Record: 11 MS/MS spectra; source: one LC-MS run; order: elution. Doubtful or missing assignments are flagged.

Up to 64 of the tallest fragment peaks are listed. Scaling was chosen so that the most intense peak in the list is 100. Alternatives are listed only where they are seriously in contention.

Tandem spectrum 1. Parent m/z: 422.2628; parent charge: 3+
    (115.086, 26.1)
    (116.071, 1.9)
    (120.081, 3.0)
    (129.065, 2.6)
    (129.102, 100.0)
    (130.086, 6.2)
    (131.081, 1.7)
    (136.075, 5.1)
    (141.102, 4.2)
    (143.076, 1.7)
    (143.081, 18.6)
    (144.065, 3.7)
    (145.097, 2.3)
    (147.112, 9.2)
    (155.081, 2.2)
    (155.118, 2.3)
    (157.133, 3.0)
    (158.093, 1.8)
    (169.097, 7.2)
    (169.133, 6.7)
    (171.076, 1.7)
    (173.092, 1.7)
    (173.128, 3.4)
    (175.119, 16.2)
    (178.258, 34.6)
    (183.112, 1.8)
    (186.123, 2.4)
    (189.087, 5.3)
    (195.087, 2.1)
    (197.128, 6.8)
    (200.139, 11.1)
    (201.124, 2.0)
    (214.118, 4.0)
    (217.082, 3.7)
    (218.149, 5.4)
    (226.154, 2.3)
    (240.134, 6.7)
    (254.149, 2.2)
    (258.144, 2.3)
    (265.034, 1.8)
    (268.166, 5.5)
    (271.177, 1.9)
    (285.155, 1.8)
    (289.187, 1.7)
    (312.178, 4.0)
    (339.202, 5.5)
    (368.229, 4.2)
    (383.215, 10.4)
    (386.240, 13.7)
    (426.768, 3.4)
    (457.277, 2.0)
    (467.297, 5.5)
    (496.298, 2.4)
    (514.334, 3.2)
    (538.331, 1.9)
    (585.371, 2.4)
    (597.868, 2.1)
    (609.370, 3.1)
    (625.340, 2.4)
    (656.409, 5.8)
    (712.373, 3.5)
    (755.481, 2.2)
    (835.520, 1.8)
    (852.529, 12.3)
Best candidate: AAAAKPVAAKPAAK [very strong, 99%]
Annotated peaks: 115.086 a2+; 129.102 y1-H2O+; 130.086 y1-NH3+; 143.081 b2+; 145.097 y3++; 147.112 y1+; 186.123 a3+; 200.139 y2-H2O+; 201.124 y2-NH3+; 214.118 b3+; 218.149 y2+; 240.134 int(PAA); 268.166 int(PVA); 271.177 y3-H2O+; 285.155 b4+; 289.187 y3+; 339.202 int(PVAA); 368.229 y4-H2O+; 386.240 y4+; 426.768 y9++; 467.297 int(PVAAK); 514.334 y5+; 585.371 y6+; 609.370 b7+; 656.409 y7+; 755.481 y8+; 852.529 y9+

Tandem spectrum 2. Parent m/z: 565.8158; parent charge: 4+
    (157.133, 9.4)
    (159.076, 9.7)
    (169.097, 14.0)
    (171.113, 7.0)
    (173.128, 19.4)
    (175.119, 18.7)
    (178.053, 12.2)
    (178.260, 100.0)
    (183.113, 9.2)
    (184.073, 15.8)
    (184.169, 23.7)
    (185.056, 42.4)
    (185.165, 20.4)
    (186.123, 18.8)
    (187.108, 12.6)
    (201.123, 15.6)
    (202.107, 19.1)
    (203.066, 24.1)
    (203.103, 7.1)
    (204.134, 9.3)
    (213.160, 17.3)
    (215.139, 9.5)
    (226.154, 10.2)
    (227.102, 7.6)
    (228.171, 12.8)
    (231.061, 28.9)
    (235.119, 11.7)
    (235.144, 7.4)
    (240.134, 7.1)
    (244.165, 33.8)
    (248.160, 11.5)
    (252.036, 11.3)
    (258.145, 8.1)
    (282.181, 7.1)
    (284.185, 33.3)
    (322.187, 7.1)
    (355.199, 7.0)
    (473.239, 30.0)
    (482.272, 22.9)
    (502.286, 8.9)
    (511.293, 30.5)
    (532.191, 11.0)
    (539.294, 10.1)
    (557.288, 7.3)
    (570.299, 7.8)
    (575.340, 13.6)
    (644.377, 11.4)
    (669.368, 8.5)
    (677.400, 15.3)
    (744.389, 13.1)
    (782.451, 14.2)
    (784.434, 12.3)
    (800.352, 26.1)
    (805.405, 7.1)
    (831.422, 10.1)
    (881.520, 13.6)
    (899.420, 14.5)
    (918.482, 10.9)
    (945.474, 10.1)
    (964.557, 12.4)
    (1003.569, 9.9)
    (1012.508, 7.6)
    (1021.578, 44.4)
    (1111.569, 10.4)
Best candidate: DDVERGQVLVKPGTVK(cam)PHTK [very weak, 30%]; alternatively DDVERGQVLVKPGTVKPH(cam)TK [very weak, 5%]
Annotated peaks (best match): 203.066 a2+; 231.061 b2+; 240.134 int(GTV-H2O); 248.160 y2+; 258.145 int(GTV); 355.199 int(PGTV); 482.272 y4+; 502.286 y9-H2O++; 511.293 y9++; 575.340 y10++; 644.377 y17+++; 677.400 y18+++; 800.352 b7+; 899.420 b8+; 1003.569 y9-H2O+; 1012.508 b9+; 1021.578 y9+; 1111.569 b10+

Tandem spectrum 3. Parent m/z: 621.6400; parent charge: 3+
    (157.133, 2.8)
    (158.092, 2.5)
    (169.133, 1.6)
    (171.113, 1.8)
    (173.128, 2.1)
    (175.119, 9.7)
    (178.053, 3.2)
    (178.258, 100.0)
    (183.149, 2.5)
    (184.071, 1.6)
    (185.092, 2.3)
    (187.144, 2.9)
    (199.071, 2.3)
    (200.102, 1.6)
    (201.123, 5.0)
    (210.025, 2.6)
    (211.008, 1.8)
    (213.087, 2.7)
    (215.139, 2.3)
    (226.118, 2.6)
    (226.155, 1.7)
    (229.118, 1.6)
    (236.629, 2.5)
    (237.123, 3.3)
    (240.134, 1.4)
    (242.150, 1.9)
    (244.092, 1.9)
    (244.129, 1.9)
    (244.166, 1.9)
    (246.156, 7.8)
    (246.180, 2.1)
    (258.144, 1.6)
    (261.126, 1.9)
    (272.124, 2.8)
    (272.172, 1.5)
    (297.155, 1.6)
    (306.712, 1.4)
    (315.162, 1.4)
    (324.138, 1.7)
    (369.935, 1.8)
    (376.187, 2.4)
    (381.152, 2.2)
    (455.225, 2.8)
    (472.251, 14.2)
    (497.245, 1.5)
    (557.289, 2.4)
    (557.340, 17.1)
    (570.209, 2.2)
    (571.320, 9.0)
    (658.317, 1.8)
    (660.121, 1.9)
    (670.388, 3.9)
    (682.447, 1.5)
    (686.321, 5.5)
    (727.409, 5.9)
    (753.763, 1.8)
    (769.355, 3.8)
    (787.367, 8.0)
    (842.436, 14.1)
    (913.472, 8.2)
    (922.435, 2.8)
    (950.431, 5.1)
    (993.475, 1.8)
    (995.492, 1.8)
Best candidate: SRNQAETYAN(deam)GVVPEAR [strong, 90%]
Annotated peaks: 158.092 y1-NH3+; 175.119 y1+; 236.629 y4++; 244.092 int(AN(deam)G); 246.156 y2+; 272.124 int(N(deam)GV); 455.225 y4-NH3+; 472.251 y4+; 571.320 y5+; 670.388 y6+; 686.321 b6+; 727.409 y7+; 769.355 b7-H2O+; 787.367 b7+; 842.436 y8+; 913.472 y9+; 922.435 a8+; 950.431 b8+

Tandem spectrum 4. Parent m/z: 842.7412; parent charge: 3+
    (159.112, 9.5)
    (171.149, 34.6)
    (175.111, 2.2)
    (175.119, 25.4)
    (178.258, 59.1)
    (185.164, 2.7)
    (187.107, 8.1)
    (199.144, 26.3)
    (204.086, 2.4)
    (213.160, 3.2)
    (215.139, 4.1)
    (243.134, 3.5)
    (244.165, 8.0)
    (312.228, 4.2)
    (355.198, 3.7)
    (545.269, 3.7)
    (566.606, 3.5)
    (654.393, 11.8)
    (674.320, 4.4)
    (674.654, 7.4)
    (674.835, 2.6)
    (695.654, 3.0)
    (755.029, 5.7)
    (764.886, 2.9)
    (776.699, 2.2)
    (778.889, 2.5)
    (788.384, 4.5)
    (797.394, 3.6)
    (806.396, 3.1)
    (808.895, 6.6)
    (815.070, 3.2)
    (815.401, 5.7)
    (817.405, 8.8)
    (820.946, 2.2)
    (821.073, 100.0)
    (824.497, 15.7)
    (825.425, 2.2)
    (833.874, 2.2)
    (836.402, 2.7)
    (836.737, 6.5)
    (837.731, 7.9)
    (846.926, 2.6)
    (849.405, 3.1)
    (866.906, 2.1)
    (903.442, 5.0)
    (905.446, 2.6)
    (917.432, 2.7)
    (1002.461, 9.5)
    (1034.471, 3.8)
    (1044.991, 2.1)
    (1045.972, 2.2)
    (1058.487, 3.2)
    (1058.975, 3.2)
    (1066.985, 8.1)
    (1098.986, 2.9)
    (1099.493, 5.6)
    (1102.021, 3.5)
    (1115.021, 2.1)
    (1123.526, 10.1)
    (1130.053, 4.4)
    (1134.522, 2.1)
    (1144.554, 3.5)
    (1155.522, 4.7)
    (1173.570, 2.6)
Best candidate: VVLEGNTDERGTREYNM(ox)ALGER at M+1 [strong, 85%]
Annotated peaks: 171.149 a2+; 175.119 y1+; 199.144 b2+; 312.228 b3+; 778.889 b14++; 817.405 y14-CH4SO++; 821.073 parent-CH4SO+++; 836.402 parent-H2O+++; 836.737 parent-NH3+++; 849.405 y14++; 905.446 y8-CH4SO+; 917.432 b16++; 1034.471 y18-NH3++; 1098.986 y19-NH3++; 1099.493 y19-NH3++ iso1; 1155.522 y20-NH3++

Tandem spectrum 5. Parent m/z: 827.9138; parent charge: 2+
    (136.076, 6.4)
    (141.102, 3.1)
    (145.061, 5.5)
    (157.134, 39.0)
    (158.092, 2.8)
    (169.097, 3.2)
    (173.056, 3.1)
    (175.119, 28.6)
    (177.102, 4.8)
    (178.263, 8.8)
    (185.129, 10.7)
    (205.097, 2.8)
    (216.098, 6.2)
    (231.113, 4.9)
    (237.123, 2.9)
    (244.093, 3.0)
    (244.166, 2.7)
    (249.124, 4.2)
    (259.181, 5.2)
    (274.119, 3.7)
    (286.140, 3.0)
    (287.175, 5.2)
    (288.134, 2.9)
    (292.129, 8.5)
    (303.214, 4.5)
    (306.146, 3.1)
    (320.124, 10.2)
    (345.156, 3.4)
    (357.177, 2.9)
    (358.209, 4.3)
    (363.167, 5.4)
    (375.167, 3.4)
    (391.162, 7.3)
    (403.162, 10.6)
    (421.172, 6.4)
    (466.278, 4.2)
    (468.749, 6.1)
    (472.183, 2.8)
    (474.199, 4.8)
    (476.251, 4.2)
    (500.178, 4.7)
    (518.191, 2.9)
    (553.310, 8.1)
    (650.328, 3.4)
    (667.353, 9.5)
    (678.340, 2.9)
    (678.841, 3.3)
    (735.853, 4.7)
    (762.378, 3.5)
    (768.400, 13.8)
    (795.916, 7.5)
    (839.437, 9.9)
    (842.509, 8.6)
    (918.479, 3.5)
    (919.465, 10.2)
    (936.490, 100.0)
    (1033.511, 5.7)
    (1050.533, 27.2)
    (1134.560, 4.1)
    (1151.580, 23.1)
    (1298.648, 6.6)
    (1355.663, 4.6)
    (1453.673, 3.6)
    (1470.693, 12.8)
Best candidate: ALN(deam)GFTNPATNSYKR [very strong, 99%]
Annotated peaks: 136.076 Imm-Y; 141.102 int(PA-CO); 145.061 int(N(deam)G-CO); 157.134 a2+; 158.092 y1-NH3+; 169.097 int(PA); 173.056 int(N(deam)G); 175.119 y1+; 177.102 int(GF-CO); 185.129 b2+; 205.097 int(GF); 216.098 int(TN); 231.113 int(FT-H2O); 249.124 int(FT); 286.140 int(LN(deam)G); 288.134 int(GFT-H2O); 303.214 y2+; 306.146 int(GFT); 320.124 int(N(deam)GF); 345.156 int(FTN-H2O); 357.177 b4+; 363.167 int(FTN); 421.172 int(N(deam)GFT); 466.278 y3+; 468.749 y8++; 553.310 y4+; 650.328 y5-NH3+; 667.353 y5+; 678.340 y12++; 678.841 y12++ iso1; 735.853 y13++; 768.400 y6+; 839.437 y7+; 918.479 y8-H2O+; 919.465 y8-NH3+; 936.490 y8+; 1033.511 y9-NH3+; 1050.533 y9+; 1134.560 y10-NH3+; 1151.580 y10+; 1298.648 y11+; 1355.663 y12+; 1453.673 y13-NH3+; 1470.693 y13+

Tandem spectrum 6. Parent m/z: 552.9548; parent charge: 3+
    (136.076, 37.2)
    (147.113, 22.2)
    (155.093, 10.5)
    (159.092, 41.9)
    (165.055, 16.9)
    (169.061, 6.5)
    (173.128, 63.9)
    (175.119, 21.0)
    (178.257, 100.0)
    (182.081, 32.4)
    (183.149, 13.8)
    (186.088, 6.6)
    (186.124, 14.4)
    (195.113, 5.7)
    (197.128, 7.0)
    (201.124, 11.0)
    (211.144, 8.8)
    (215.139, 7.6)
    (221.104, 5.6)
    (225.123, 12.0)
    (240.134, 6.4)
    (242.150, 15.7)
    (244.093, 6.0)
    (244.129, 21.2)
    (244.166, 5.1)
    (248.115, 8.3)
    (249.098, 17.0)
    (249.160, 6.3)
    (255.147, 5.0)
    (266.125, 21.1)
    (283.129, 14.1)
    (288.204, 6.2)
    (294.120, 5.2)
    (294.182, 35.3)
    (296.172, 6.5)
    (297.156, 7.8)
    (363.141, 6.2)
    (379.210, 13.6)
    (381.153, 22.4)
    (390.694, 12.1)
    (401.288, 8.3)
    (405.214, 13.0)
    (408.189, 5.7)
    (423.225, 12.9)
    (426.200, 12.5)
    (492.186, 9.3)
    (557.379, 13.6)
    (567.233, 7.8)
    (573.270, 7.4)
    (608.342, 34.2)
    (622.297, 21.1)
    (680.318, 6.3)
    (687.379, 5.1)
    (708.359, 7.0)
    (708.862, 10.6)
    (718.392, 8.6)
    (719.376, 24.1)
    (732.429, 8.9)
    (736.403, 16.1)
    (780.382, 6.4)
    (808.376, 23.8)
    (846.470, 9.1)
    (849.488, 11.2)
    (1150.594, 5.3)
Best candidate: AGHINQ(deam)DLARYELR [weak, 40%]; alternatively AGHIN(deam)QDLARYELR [very weak, 35%]
Annotated peaks (best match): 136.076 Imm-Y; 175.119 y1+; 248.115 b3-H2O+; 266.125 b3+; 288.204 y2+; 379.210 b4+; 622.297 b6+

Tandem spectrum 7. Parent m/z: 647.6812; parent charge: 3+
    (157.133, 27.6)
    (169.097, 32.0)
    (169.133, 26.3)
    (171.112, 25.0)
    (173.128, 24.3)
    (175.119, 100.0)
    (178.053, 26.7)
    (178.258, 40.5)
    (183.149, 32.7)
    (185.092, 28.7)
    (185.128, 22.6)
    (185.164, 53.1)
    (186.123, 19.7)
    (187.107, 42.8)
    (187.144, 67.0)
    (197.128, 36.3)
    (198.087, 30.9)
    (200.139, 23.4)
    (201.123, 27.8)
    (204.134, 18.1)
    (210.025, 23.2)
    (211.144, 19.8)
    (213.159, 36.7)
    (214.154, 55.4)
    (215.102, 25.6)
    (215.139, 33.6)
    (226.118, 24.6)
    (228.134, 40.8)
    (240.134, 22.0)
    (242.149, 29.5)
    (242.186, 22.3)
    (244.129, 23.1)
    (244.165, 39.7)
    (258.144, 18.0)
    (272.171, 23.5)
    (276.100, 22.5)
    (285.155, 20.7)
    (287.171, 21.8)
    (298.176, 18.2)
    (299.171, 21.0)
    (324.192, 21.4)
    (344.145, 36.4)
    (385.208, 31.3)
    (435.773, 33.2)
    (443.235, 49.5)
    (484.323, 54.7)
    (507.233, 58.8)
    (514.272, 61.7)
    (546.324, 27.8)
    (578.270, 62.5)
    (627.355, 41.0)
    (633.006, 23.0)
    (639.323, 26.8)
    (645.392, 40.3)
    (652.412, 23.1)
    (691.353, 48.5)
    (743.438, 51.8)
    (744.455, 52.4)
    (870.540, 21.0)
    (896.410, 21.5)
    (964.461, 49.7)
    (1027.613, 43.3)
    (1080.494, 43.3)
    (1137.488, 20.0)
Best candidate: QIVANSGDEPSVVVDKVK(cam) [weak, 40%]
Annotated peaks: 186.123 y1-H2O+; 187.107 y1-NH3+; 204.134 y1+; 214.154 a2+; 242.149 b2+; 324.192 b3-NH3+; 546.324 y4+; 645.392 y5+; 744.455 y6+; 896.410 b9-H2O+; 1027.613 y9+; 1080.494 b11-H2O+

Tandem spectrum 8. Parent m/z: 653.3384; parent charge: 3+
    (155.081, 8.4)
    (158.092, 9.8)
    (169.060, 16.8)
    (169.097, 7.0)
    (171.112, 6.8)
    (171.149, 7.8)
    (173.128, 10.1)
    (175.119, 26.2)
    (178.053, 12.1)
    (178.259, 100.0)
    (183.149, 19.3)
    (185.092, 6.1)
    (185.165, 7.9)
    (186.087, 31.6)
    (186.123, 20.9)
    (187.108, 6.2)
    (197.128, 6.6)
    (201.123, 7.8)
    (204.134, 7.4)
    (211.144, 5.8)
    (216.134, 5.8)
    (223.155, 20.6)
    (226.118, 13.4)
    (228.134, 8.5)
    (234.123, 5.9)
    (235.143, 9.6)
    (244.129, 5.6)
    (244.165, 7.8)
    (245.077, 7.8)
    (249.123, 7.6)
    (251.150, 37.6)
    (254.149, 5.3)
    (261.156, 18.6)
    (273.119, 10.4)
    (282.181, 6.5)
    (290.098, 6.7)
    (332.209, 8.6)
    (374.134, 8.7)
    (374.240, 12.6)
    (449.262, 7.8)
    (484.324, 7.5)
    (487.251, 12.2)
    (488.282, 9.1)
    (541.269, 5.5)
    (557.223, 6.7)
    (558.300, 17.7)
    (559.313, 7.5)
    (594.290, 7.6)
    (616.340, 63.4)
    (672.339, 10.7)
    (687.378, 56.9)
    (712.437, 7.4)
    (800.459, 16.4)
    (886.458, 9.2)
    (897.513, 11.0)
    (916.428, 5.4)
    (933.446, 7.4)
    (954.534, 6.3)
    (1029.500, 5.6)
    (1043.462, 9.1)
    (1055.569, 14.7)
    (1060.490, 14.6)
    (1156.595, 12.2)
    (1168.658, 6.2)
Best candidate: ANSSDVKVDSGPLAGANLGGK at M+1 [very strong, 99%]
Annotated peaks: 155.081 int(GP); 158.092 a2+; 169.060 b2-NH3+; 171.112 int(LG); 183.149 int(PL-CO); 186.087 b2+; 186.123 y2-H2O+; 187.108 y2-NH3+; 204.134 y2+; 211.144 int(PL); 228.134 int(NL); 244.129 y3-NH3+; 261.156 y3+; 273.119 b3+; 282.181 int(PLA); 290.098 int(SSD); 374.240 y4+; 449.262 y10++; 488.282 y5+; 557.223 b6-NH3+; 559.313 y6+; 616.340 y7+; 687.378 y8+; 800.459 y9+; 886.458 y19++; 897.513 y10+; 916.428 b9+; 954.534 y11+; 1043.462 b11-NH3+; 1060.490 b11+; 1156.595 y13+

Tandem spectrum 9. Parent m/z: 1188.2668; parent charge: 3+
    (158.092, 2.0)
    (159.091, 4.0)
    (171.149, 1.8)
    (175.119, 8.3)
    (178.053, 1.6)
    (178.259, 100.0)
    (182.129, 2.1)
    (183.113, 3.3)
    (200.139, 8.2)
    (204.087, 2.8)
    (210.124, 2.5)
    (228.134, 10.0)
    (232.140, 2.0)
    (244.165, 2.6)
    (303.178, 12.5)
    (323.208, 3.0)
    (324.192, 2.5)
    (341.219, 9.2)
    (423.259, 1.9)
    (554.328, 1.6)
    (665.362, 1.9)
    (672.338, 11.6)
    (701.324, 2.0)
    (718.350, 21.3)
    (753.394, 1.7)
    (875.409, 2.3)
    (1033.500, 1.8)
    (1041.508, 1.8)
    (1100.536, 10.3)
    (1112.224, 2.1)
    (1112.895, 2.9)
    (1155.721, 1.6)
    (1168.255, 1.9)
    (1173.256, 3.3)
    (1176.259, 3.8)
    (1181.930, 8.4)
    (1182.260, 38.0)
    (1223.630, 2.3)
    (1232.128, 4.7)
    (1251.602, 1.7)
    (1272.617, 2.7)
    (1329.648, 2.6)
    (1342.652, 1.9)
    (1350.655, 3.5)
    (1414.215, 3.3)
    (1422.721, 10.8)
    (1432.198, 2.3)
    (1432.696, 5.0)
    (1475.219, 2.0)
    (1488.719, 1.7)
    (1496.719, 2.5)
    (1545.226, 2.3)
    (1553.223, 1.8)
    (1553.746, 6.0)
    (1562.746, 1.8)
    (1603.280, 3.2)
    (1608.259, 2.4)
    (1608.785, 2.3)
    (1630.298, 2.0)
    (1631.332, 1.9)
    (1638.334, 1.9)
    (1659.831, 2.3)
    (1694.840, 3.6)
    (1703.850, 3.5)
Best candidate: QVLVNQYGVGANRVQSVGYGESRPVADNATEAGR at M+1 [strong, 90%]
Annotated peaks: 158.092 y1-NH3+; 175.119 y1+; 200.139 a2+; 210.124 b2-H2O+; 228.134 b2+; 232.140 y2+; 303.178 y3+; 323.208 b3-H2O+; 324.192 b3-NH3+; 341.219 b3+; 423.259 b4-NH3+; 554.328 b5+; 665.362 b6-NH3+; 672.338 y13++; 701.324 y7-NH3+; 718.350 y7+; 875.409 y17++; 1100.536 y11+; 1112.224 y32+++; 1181.930 parent-H2O+++; 1182.260 parent-NH3+++; 1272.617 y25-NH3++; 1350.655 y27-NH3++; 1414.215 b27-NH3++; 1422.721 b27++; 1432.198 y28-NH3++; 1432.696 y28-NH3++ iso1; 1553.223 y30-NH3++; 1630.298 b31++

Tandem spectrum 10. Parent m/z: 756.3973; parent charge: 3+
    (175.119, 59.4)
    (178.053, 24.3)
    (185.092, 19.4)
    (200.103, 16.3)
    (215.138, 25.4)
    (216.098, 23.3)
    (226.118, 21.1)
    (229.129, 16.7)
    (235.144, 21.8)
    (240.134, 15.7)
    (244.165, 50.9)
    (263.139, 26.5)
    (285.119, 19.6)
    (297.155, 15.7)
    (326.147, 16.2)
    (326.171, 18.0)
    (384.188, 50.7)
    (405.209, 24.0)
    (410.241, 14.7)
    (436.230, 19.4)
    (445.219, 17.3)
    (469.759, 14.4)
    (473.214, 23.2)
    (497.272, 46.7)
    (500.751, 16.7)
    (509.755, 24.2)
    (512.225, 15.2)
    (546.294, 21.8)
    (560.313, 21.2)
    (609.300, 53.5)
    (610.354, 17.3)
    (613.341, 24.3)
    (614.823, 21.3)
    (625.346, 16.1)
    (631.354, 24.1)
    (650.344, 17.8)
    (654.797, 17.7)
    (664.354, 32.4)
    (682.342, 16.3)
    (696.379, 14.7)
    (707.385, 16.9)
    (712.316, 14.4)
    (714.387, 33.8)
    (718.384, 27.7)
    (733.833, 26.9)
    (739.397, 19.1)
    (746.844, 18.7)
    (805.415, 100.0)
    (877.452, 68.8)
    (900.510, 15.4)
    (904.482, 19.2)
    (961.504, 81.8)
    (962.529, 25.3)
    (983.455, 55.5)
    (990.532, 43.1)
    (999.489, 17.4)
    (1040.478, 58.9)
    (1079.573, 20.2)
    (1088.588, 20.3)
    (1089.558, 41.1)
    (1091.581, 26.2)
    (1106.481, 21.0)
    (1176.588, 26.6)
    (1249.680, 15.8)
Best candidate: not identified

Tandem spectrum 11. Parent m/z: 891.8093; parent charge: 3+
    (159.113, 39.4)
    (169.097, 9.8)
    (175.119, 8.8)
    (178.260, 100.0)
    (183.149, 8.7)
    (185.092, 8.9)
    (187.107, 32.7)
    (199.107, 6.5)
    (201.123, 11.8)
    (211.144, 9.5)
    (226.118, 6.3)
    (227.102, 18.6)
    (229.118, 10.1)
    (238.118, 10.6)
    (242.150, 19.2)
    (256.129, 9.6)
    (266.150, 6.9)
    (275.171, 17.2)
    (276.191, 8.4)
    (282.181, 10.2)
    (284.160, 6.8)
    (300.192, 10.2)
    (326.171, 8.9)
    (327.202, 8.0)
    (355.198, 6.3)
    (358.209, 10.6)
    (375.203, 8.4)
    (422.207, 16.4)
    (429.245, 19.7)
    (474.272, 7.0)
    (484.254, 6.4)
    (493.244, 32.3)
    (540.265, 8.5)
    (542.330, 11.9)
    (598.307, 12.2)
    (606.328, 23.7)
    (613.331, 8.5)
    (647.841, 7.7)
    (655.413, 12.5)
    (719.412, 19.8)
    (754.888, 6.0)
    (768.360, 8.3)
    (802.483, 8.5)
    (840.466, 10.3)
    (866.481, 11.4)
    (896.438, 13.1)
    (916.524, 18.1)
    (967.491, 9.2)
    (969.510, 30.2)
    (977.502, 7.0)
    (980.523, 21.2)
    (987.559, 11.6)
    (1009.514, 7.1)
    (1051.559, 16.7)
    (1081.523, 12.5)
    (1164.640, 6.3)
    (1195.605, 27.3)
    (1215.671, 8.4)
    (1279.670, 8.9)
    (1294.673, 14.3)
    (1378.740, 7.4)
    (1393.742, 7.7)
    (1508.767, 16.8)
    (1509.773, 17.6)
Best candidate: SVLQNAAREPEVVDLANFLIAM(ox)GAK at M+1 [very strong, 99%]
Annotated peaks: 159.113 a2+; 169.097 b2-H2O+; 187.107 b2+; 199.107 int(EP-CO); 201.123 y2-NH3+; 227.102 int(EP); 229.118 int(EV); 242.150 int(LQ); 275.171 y3+; 282.181 b3-H2O+; 300.192 b3+; 326.171 int(PEV); 358.209 y4-CH4SO+; 375.203 int(NFL); 422.207 y4+; 429.245 y5-CH4SO+; 493.244 y5+; 540.265 int(PEVVD); 542.330 y6-CH4SO+; 598.307 b11++; 606.328 y6+; 613.331 b6+; 647.841 b12++; 655.413 y7-CH4SO+; 719.412 y7+; 754.888 b14++; 802.483 y8-CH4SO+; 840.466 b8+; 866.481 y8+; 916.524 y9-CH4SO+; 969.510 b9+; 977.502 b18++; 980.523 y9+; 987.559 y10-CH4SO+; 1051.559 y10+; 1164.640 y11+; 1195.605 b11+; 1215.671 y12-CH4SO+; 1279.670 y12+; 1294.673 b12+; 1378.740 y13+; 1393.742 b13+; 1508.767 b14+; 1509.773 b14+ iso1

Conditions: Protein digestion was performed with trypsin. Note that the data were acquired on Orbitrap Fusion Lumos with HCD fragmentation.